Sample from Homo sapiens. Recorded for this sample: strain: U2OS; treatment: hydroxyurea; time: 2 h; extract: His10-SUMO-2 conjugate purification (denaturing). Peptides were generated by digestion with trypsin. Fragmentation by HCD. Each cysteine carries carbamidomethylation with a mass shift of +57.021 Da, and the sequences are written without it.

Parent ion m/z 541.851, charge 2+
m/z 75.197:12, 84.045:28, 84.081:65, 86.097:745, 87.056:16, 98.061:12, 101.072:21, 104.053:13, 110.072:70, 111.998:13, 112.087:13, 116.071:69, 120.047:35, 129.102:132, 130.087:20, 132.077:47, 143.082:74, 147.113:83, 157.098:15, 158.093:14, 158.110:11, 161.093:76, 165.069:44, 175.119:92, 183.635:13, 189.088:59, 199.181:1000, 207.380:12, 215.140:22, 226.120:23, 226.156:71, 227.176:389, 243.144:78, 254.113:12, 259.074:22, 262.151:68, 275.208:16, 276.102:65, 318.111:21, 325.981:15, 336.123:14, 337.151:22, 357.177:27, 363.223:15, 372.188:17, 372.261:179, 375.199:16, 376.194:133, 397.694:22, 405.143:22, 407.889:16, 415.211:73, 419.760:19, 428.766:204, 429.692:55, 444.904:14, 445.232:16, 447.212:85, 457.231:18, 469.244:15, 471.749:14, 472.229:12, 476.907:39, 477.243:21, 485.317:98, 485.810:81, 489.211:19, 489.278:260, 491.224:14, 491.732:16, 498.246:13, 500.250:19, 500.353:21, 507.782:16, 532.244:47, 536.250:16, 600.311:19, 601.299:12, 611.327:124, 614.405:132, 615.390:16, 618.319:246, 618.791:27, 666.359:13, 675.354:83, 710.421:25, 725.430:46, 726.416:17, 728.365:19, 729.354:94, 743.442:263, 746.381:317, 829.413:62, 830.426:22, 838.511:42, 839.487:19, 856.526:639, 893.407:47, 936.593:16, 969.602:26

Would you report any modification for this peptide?
The answer is no.

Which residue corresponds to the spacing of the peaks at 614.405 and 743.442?
Subtraction gives 129.037, which matches the residue mass of glutamate (E) (129.043).

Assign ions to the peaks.
y1 = 147.113; y2 = 275.208; y3 = 372.261; y4 = 500.353; y5 = 614.405; y6 = 743.442; y7 = 856.526; y7(2+) = 428.766; y8 = 969.602; b2 = 227.176; b8 = 936.593; y1-H2O = 129.102; y1-NH3 = 130.087; y6-H2O = 725.430; y6-NH3 = 726.416; y6-H2O(2+) = 363.223; y7-H2O = 838.511; y7-H2O(2+) = 419.760; a2 = 199.181; internal KP = 226.156; internal NK = 243.144; internal IEN = 357.177; internal ENK = 372.188; internal ENKP = 469.244; imm(E-H2O) = 84.045; imm(K-NH3) = 84.081; imm(L/I) = 86.097; imm(N) = 87.056

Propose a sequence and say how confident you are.
IIIENKPKK, 99%

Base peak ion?
m/z 199.181 is due to a2, that is, the first 2 residues (II), charge 1+, minus CO.

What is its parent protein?
DNA topoisomerase 2-alpha (TOP2A, P11388), residues 1063 to 1071.

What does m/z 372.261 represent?
m/z 372.261 is y3: the last 3 residues (PKK), charge 1+.

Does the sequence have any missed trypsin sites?
Yes; the enzyme missed 1, after K8.